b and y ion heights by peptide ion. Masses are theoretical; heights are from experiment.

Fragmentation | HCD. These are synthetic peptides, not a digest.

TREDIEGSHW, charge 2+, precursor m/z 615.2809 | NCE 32
205.097[6] y_1
342.156[31] y_2
372.680[2] b_6++
387.199[3] b_3
429.188[3] y_3
486.210[9] y_4
502.226[35] b_4
513.236[35] b_9++
728.336[6] y_6
744.352[20] b_6
801.374[22] b_7
888.406[100] b_8
972.406[4] y_8
1025.465[16] b_9

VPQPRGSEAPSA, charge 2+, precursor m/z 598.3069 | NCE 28
177.087[3] y_2
197.128[8] b_2
274.140[84] y_3
325.187[8] b_3
345.177[8] y_4
426.222[1] b_8++
461.741[13] b_9++
500.246[3] y_10++
510.267[15] b_10++
548.773[100] y_11++
553.783[23] b_11++
851.437[11] b_8
871.427[26] y_9
922.474[74] b_9
999.485[11] y_10
1096.538[4] y_11

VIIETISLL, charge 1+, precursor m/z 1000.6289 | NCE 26
213.160[19] b_2
326.244[23] b_3
332.218[7] y_3
445.302[6] y_4
455.286[39] b_4
546.350[10] y_5
556.334[100] b_5
669.418[41] b_6
675.392[6] y_6
756.450[48] b_7
788.476[4] y_7
869.534[13] b_8

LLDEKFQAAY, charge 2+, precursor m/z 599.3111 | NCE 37
182.081[100] y_1
227.175[33] b_2
253.118[26] y_2
324.155[2] y_3
342.202[15] b_3
452.214[2] y_4
471.245[6] b_4
727.377[4] y_6
746.408[5] b_6
856.420[2] y_7
874.467[3] b_7
945.504[3] b_8
971.447[4] y_8
1084.531[1] y_9

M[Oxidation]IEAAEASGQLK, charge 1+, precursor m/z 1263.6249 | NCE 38
147.113[26] y_1
260.197[48] y_2
261.127[82] b_2
388.255[21] y_3
390.169[100] b_3
445.277[70] y_4
461.206[42] b_4
532.244[13] b_5
532.309[86] y_5
603.346[86] y_6
661.286[13] b_6
732.389[16] y_7
803.426[26] y_8
874.463[23] y_9
1003.505[18] y_10
1116.589[15] y_11

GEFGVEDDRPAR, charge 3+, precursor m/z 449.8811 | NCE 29
175.119[3] y_1
187.071[15] b_2
250.159[13] y_4++
307.672[26] y_5++
334.140[1] b_3
343.209[4] y_3
365.186[5] y_6++
429.707[16] y_7++
479.241[15] y_8++
499.310[3] y_4
507.752[88] y_9++
581.286[100] y_10++

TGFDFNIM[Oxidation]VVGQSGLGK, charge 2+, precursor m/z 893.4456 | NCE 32
147.113[11] y_1
159.076[14] b_2
204.134[35] y_2
306.145[10] b_3
317.218[9] y_3
374.240[26] y_4
421.172[38] b_4
461.272[46] y_5
568.240[9] b_5
589.330[9] y_6
646.352[100] y_7
682.283[9] b_6
745.420[61] y_8
795.367[11] b_7
844.489[37] y_9
942.403[3] b_8
991.524[45] y_10
1104.608[22] y_11
1218.651[22] y_12
1365.719[7] y_13
1480.746[3] y_14

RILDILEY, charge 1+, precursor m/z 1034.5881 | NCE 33
270.192[14] b_2
383.277[5] b_3
498.303[100] b_4
611.388[18] b_5
724.472[13] b_6
853.514[46] b_7

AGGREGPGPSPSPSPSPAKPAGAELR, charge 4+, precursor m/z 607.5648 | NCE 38
129.066[2] b_2
175.119[7] y_1
288.203[24] y_2
313.156[2] b_7++
341.667[3] b_8++
342.188[5] b_4
357.201[12] y_7++
390.193[5] b_9++
398.559[4] y_12+++
417.246[2] y_3
421.248[6] y_8++
433.709[5] b_10++
459.921[1] y_14+++
471.231[4] b_5
488.283[1] y_4
505.293[28] y_10++
525.752[1] b_12++
528.253[16] b_6
545.304[11] y_5
548.809[9] y_11++
597.336[32] y_12++
616.341[12] y_6
625.305[3] b_7
640.852[19] y_13++
682.327[69] b_8
689.378[34] y_14++
713.394[100] y_7
732.894[15] y_15++
779.379[2] b_9
781.420[12] y_16++
824.936[3] y_17++
841.489[8] y_8
866.411[26] b_10
912.526[6] y_9
1009.579[24] y_10
1050.496[5] b_12
1096.611[6] y_11
1193.664[15] y_12
1280.696[5] y_13
1377.749[2] y_14

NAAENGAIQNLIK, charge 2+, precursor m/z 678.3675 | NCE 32
147.113[22] y_1
186.087[100] b_2
257.124[54] b_3
260.197[17] y_2
364.737[1] y_6++
373.281[8] y_3
386.167[14] b_4
485.788[1] y_9++
487.324[27] y_4
500.210[2] b_5
557.231[3] b_6
615.382[43] y_5
628.269[3] b_7
728.466[43] y_6
799.504[19] y_7
856.525[50] y_8
970.568[64] y_9
1096.538[1] b_11
1099.611[45] y_10
1170.648[36] y_11

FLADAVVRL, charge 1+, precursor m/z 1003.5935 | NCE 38
261.160[42] b_2
288.203[10] y_2
332.197[13] b_3
387.271[9] y_3
447.224[41] b_4
486.340[7] y_4
518.261[35] b_5
557.377[100] y_5
617.329[11] b_6
672.404[7] y_6
743.441[4] y_7
872.499[8] b_8

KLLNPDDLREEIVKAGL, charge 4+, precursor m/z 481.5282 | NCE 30
132.102[14] y_1
189.123[12] y_2
242.186[6] b_2
244.166[3] y_5++
260.160[4] y_3
300.708[2] y_6++
355.270[20] b_3
388.255[20] y_4
469.313[37] b_4
479.596[19] b_12+++
485.600[100] y_13+++
487.324[35] y_5
507.801[11] y_9++
561.309[3] y_15+++
564.343[34] y_10++
597.828[1] b_10++
621.856[85] y_11++
662.349[20] b_11++
679.370[35] y_12++
681.393[2] b_6
718.891[9] b_12++
727.896[13] y_13++
796.420[3] b_7
832.473[3] b_14++

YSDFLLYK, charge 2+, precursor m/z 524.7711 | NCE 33
147.113[30] y_1
251.103[20] b_2
310.176[70] y_2
366.130[10] b_3
423.260[41] y_3
513.198[2] b_4
536.344[21] y_4
626.282[5] b_5
683.413[30] y_5
739.366[5] b_6
798.440[56] y_6
885.472[100] y_7